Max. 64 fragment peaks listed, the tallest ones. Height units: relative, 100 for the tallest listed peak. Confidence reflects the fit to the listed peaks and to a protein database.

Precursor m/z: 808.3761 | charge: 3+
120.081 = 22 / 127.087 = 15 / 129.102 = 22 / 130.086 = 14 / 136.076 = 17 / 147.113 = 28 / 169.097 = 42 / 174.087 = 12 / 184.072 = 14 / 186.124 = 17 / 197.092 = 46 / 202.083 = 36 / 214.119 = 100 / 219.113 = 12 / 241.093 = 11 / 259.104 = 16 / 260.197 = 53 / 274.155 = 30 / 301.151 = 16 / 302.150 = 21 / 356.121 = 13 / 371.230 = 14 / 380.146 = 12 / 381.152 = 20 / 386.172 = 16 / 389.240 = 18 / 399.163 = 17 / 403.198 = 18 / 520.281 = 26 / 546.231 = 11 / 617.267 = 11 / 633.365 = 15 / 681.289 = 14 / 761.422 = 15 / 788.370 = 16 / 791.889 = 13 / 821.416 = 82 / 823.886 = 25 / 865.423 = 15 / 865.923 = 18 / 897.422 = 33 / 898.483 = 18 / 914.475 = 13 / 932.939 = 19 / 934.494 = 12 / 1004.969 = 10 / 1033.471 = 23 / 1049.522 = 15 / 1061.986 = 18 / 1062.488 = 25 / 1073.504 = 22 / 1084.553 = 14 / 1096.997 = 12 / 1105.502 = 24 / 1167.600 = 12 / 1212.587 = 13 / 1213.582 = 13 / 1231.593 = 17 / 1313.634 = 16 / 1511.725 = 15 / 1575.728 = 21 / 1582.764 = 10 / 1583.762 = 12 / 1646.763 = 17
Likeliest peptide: VNSGGGSAFASEQM[+15.9949]WHQIMELK
How sure: confident, 99%
Modified residues: oxidation on M14 | Calculated mass: 2422.1046 Da | Error: +0.8 ppm | Bond coverage: 17 of 21 | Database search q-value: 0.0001 | Observed mass: 2422.106 Da | Residues whose order the peaks leave open: V1-N2, G6-S7, S11-Q13
Peak assignments:
  120.08 immonium F
  129.10 y_1-H2O
  130.09 y_1-NH3
  147.11 y_1
  174.09 NS-CO internal
  184.07 NS-H2O internal
  186.12 a_2
  197.09 b_2-NH3
  202.08 NS internal
  214.12 b_2
  219.11 AF internal
  241.09 NSG-H2O internal
  259.10 NSG internal
  260.20 y_2
  301.15 b_3
  371.23 y_3-H2O
  389.24 y_3
  520.28 y_4
  633.37 y_5
  761.42 y_6
  788.37 y_12^2
  791.89 y_13-CH4SO^2
  823.89 y_13^2
  865.42 y_14-CH4SO^2
  865.92 y_14-CH4SO^2 M+1
  897.42 y_14^2
  898.48 y_7
  932.94 y_15^2
  1004.97 y_17^2
  1033.47 y_18^2
  1061.99 y_19^2
  1062.49 y_19^2 M+1
  1073.50 y_20-CH4SO^2
  1084.55 y_8
  1097.00 y_20-NH3^2
  1105.50 y_20^2
  1167.60 y_9-CH4SO
  1213.58 y_9-H2O
  1231.59 y_9
  1511.73 y_12-CH4SO
  1575.73 y_12
  1582.76 y_13-CH4SO
  1583.76 y_13-CH4SO M+1
  1646.76 y_13

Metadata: The sample material stems from Prevotella intermedia ATCC 25611 = DSM 20706. Recorded for this sample: strain: ATCC 25611. The proteins were cleaved with trypsin. Spectra were acquired on Orbitrap Fusion Lumos.